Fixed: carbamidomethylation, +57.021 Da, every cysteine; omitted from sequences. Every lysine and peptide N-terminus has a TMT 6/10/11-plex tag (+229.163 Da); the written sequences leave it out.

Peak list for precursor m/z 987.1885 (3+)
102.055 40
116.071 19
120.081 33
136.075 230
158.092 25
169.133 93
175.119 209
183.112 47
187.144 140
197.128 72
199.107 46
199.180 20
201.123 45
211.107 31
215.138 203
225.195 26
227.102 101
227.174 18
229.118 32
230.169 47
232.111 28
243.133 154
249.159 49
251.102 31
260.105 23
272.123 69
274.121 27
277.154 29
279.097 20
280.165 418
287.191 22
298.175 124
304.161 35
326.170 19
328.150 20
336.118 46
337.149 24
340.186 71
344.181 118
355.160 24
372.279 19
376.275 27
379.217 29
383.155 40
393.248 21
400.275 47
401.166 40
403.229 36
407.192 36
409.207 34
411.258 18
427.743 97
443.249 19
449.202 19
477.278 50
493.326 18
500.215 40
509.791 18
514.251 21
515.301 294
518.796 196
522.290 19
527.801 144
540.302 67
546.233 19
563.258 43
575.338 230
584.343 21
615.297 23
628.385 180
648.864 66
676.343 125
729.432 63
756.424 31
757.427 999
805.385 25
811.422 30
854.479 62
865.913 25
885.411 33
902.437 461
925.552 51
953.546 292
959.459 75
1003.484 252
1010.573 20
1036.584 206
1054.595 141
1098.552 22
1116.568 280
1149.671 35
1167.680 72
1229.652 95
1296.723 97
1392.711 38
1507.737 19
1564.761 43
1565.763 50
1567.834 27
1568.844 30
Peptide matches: {"GIDIEPVTLEVGDYILTPELCVER": 0.99}
Modifications: only the fixed ones | Elemental formula: C129[13C]4H216N29[15N]O43S | Calculated mass: 2958.5463 Da | Explained intensity: 83% | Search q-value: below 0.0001 | From protein: DNA repair endonuclease XPF (Ercc4, Q9QZD4) | Location: 704-727 | Taxon: Mus musculus | Neutral mass: 2958.544 Da | Order not shown by the fragments: none
Fragment ions: 175.119 y1 | 304.161 y2 | 403.229 y3 | 563.258 y4 | 676.343 y5 | 805.385 y6 | 902.437 y7 | 1003.484 y8 | 1116.568 y9 | 1229.652 y10 | 1392.711 y11 | 1507.737 y12 | 1564.761 y13 | 287.191 b1 | 400.275 b2 | 515.301 b3 | 628.385 b4 | 757.427 b5 | 854.479 b6 | 953.546 b7 | 1054.595 b8 | 1167.680 b9 | 1296.723 b10 | 1567.834 b13 | 158.092 y1-NH3 | 546.233 y4-NH3 | 885.411 y7-NH3 | 1098.552 y9-H2O | 1036.584 b8-H2O | 1149.671 b9-H2O | 372.279 a2 | 729.432 a5 | 925.552 a7 | 169.133 internal-PV-CO | 183.112 internal-VT-H2O | 187.144 internal-TL-CO | 197.128 internal-PV | 199.107 internal-TP | 199.180 internal-IL-CO | 201.123 internal-VT | 215.138 internal-TL | 227.102 internal-EP | 227.174 internal-IL | 229.118 internal-ID | 232.111 internal-CV-CO | 243.133 internal-IE | 249.159 internal-YI-CO | 251.102 internal-DY-CO | 260.105 internal-CV | 272.123 internal-VGD | 274.121 internal-LC | 277.154 internal-YI | 279.097 internal-DY | 280.165 internal-PVT-H2O | 298.175 internal-PVT | 326.170 internal-EPV | 328.150 internal-TPE | 336.118 internal-GDY | 340.186 internal-IEP | 344.181 internal-TLE | 401.166 internal-EVGD | 411.258 internal-PVTL | 443.249 internal-VTLE | 449.202 internal-GDYI | 500.215 internal-PELC | 540.302 internal-PVTLE | 102.055 imm E | 136.075 imm Y | 230.169 intact tag | 1565.763 y13 iso1 | 1568.844 b13 iso1

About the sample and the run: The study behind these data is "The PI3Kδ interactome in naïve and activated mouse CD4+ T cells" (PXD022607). Source organism: Mus musculus. Sample conditions: material: CD4+ T cell blasts; extract: streptavidin affinity purification; mixed: p110δ-AviTag vs control pull-down, unstimulated vs TCR-stimulated. Enzyme: trypsin. The spectra come from Q Exactive Plus, and fragmentation was by HCD.